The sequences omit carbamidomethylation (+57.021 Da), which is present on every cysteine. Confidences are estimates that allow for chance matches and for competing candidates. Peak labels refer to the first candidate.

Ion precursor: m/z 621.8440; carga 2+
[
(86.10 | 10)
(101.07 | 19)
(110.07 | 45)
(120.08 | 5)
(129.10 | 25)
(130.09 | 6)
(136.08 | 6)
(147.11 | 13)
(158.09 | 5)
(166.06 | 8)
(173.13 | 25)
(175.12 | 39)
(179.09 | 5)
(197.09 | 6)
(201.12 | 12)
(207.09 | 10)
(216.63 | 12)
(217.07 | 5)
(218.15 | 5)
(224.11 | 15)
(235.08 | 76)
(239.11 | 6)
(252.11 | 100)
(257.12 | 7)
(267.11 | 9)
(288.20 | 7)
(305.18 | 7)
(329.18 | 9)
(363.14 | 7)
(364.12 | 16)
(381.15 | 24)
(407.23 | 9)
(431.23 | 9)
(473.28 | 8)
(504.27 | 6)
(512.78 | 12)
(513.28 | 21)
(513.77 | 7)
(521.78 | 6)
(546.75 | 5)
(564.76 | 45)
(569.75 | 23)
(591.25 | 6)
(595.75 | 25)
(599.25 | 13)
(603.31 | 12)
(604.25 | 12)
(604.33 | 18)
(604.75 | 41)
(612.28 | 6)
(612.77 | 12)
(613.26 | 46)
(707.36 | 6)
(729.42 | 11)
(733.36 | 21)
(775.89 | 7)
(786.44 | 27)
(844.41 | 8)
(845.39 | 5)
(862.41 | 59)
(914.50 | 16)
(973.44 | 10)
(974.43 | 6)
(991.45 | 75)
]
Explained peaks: {"imm. L/I": 86.10, "imm. Q": 101.07, "y1-H2O": 129.10, "y1-NH3": 130.09, "y1": 147.11, "a2": 173.13, "b2": 201.12, "b3": 329.18, "y9-H2O++": 512.78, "y9++": 521.78, "y6": 729.42, "y7": 786.44, "y8": 914.50}
Interpretation: SLQQGPESLRK
Match confidence: good, 90%
Formula: C52H91N17O18
Calculated monoisotopic mass: 1241.6728 Da
Mass error: +0.5 ppm
Share of listed intensity explained: 17%
Cleavages seen: 5 of 10
Protein match: TRIO and F-actin-binding protein (Triobp, Q99KW3)
Measured neutral mass: 1241.673 Da
Order taken from the database: S1-L2, P6-R10

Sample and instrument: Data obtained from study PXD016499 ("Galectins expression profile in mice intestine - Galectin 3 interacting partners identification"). Organism: Mus musculus. Digestion of the proteins employed trypsin. The technique used to fragment the peptides was HCD.